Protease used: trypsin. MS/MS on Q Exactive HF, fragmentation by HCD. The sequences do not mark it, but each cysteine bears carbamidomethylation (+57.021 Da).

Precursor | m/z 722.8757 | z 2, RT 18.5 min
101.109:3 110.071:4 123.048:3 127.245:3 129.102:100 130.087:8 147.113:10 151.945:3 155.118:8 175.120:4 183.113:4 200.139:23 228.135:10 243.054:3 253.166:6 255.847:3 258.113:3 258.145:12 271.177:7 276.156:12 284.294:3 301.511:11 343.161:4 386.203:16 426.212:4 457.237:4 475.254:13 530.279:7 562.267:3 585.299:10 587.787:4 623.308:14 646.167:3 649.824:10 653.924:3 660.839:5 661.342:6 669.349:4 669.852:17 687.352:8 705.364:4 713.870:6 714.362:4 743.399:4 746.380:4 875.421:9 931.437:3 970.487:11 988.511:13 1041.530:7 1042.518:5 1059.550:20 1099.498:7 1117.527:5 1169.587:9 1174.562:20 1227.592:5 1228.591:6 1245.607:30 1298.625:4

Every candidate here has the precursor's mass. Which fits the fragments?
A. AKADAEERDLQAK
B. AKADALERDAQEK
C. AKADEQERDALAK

Which one? B, AKADALERDAQEK. Ion matches (b and y): 16 for A, 23 for B and 14 for C.

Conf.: very high
Peaks accounted for: {"129.102": "y1-H2O", "1245.607": "y11", "200.139": "b2", "1059.550": "y9", "1174.562": "y10", "386.203": "b4", "623.308": "y11^2+", "475.254": "y4", "988.511": "y8", "276.156": "y2", "258.145": "y2-H2O", "970.487": "b9", "147.113": "y1", "649.824": "b12^2+", "585.299": "b11^2+", "875.421": "y7", "1169.587": "b11", "130.087": "y1-NH3", "687.352": "y12^2+", "1041.530": "b10", "530.279": "y9^2+", "271.177": "b3", "713.870": "p-H2O^2+", "1228.591": "y11-NH3", "253.166": "b3-H2O", "1042.518": "y9-NH3", "1227.592": "y11-H2O", "714.362": "p-NH3^2+", "1298.625": "b12", "457.237": "b5", "183.113": "b2-NH3", "746.380": "y6", "587.787": "y10^2+", "101.109": "K immonium"}